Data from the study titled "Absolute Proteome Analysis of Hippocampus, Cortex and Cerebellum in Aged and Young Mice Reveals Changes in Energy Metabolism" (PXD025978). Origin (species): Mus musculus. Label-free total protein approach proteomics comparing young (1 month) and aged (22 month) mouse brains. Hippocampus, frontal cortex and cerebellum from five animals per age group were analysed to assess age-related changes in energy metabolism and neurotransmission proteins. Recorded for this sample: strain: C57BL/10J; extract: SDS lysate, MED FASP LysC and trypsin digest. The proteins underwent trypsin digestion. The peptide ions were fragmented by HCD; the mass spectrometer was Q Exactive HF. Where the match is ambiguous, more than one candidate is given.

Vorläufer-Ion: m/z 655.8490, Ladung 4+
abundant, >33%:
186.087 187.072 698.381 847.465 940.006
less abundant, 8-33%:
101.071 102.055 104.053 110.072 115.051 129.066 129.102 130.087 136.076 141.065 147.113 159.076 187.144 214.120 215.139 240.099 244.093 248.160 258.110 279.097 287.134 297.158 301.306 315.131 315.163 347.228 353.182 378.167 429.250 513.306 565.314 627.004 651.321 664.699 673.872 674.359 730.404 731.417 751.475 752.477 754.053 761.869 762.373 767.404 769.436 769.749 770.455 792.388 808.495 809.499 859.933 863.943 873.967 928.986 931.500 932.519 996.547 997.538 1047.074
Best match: AGGEGGVTLGQPHLSRQDLATLDVTK
Estimated confidence: high, 99%
Lower-ranked matches: -
Formula: C111H186N34O39 | Calculated monoisotopic mass: 2619.3616 Da | Share of listed intensity explained: 62% | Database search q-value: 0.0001 | Organism: Mus musculus | Neutral mass: 2619.367 Da | Order not fixed by the main ion series: A1-G2, G5-V7, G10-Q11, P12-H13, S15-D23
Fragment matches: 147.113 -> y1+; 248.160 -> y2+; 347.228 -> y3+; 673.872 -> y12++; 730.404 -> y13++; 847.465 -> y15++; 565.314 -> y15+++; 940.006 -> y17++; 627.004 -> y17+++; 996.547 -> y18++; 664.699 -> y18+++; 1047.074 -> y19++; 698.381 -> y19+++; 129.066 -> b2+; 186.087 -> b3+; 315.131 -> b4+; 129.102 -> y1-H2O+; 130.087 -> y1-NH3+; 931.500 -> y17-NH3++; 101.071 -> a2+; 287.134 -> a4+; 115.051 -> int. GG; 159.076 -> int. GE-CO; 187.072 -> int. GE; 187.144 -> int. TL-CO; 214.120 -> int. GGV; 215.139 -> int. TL; 244.093 -> int. QD; 102.055 -> Imm-E; 110.072 -> Imm-H